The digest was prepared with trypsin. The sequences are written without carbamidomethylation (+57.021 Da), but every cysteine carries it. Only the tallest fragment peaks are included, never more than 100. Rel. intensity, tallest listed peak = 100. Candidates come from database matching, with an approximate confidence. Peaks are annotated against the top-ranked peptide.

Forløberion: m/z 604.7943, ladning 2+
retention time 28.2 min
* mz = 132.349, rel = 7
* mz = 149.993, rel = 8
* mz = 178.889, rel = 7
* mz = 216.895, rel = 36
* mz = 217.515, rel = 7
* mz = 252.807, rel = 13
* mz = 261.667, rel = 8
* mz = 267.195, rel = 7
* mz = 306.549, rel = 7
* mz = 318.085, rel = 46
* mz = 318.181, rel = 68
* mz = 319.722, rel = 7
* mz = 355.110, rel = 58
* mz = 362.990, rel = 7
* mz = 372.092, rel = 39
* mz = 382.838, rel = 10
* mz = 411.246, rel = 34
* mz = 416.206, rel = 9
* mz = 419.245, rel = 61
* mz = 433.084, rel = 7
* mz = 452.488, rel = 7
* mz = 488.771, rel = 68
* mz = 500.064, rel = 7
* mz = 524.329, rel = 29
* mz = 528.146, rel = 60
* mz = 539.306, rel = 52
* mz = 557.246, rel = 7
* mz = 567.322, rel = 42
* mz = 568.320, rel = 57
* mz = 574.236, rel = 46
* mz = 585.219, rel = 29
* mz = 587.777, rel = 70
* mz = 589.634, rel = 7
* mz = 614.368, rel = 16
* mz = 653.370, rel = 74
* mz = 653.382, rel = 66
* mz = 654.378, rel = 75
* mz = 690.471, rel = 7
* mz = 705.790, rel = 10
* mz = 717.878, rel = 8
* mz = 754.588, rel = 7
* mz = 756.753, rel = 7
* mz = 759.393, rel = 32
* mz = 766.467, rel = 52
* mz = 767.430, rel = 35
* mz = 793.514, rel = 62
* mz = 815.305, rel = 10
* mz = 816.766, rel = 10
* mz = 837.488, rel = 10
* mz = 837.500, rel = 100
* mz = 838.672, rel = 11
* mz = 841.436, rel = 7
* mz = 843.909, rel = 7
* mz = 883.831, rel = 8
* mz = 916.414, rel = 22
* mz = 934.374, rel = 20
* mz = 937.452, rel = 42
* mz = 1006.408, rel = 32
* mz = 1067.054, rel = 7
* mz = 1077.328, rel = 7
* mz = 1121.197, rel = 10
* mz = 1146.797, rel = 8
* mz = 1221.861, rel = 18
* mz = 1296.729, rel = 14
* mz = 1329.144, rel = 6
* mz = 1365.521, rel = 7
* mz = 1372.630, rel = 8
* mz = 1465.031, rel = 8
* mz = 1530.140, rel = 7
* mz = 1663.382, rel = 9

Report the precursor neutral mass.
1207.574 Da [(m/z − 1.00728) × 2].

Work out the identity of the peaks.
y3+ 411.246
y4+ 524.329
y5+ 653.370
y6+ 766.467
y7+ 837.488
y7++ 419.245
b2+ 372.092
y5-H2O++ 318.181

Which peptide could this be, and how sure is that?
Y[+79.9663]QALELHVR, 99%

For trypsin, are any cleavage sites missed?
Missed cleavages: none.

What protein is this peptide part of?
Zinc finger protein ZFAT (ZFAT, Q9P243), residues 444 to 452.

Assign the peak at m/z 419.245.
The identity of the m/z 419.245 peak is y7++: the last 7 residues (ALELHVR), charge 2+.